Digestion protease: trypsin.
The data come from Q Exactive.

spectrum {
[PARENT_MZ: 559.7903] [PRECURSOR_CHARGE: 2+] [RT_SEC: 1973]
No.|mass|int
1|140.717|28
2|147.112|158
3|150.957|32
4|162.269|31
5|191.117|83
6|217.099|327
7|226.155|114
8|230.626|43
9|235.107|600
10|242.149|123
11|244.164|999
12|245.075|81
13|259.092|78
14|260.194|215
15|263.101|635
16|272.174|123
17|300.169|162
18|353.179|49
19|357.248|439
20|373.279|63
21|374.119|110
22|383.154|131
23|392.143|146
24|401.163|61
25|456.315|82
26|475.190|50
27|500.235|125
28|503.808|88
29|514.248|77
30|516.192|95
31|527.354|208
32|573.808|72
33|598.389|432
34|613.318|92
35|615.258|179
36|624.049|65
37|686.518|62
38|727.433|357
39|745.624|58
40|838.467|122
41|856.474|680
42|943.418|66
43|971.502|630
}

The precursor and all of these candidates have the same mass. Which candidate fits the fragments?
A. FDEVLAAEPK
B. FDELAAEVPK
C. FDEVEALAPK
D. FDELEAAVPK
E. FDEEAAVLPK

The answer is E, FDEEAAVLPK.

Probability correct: 99%
Fragment matches:
* 147.112 = y1
* 226.155 = y2-H2O
* 235.107 = a2
* 242.149 = int AAV
* 244.164 = y2
* 245.075 = int DE
* 259.092 = int EE
* 263.101 = b2
* 357.248 = y3
* 374.119 = int DEE
* 392.143 = b3
* 401.163 = int EEAA
* 456.315 = y4
* 527.354 = y5
* 598.389 = y6
* 727.433 = y7
* 838.467 = y8-H2O
* 856.474 = y8
* 971.502 = y9